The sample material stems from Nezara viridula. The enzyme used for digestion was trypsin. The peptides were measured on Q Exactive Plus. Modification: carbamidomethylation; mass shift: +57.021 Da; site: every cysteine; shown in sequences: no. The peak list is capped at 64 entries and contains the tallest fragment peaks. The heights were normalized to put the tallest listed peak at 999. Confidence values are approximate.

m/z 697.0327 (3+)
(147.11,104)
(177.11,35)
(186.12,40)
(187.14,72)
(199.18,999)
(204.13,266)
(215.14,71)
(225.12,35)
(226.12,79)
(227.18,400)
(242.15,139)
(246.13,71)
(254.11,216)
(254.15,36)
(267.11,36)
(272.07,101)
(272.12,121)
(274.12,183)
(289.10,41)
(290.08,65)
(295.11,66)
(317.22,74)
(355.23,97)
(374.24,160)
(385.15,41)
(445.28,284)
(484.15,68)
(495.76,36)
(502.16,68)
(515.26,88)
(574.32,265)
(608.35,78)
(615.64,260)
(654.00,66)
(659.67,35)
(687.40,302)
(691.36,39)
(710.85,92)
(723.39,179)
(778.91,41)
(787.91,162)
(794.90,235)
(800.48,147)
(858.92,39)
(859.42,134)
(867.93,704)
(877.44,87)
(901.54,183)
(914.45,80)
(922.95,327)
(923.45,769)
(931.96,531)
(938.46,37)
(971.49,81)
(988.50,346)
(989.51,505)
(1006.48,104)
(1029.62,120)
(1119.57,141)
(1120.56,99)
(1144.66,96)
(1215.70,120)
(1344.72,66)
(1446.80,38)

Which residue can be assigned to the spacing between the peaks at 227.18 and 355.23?
The gap comes to 128.05. The residue that fits is glutamine (Q), residue mass 128.06.

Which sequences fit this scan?
* ILQCETEADKTLLEAGLGK - 99%

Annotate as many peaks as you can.
mz,ion
147.11,y1
186.12,y2-H2O
187.14,internal TL-CO
199.18,a2
204.13,y2
215.14,internal TL
227.18,b2
242.15,internal LQ
272.07,internal CE-H2O
289.10,internal QC
290.08,internal CE
317.22,y3
355.23,b3
374.24,y4
445.28,y5
574.32,y6
608.35,y12^2+
687.40,y7
691.36,precursor-NH3^3+
723.39,y14^2+
778.91,y15-H2O^2+
787.91,y15^2+
800.48,y8
858.92,y16-H2O^2+
859.42,y16-NH3^2+
867.93,y16^2+
901.54,y9
922.95,y17-H2O^2+
923.45,y17-NH3^2+
931.96,y17^2+
988.50,y18^2+
1029.62,y10
1144.66,y11
1215.70,y12
1344.72,y13

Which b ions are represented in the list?
b2 and b3.

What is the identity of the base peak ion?
Identity of m/z 199.18: a2 - the first 2 residues (IL), charge 1+, minus CO.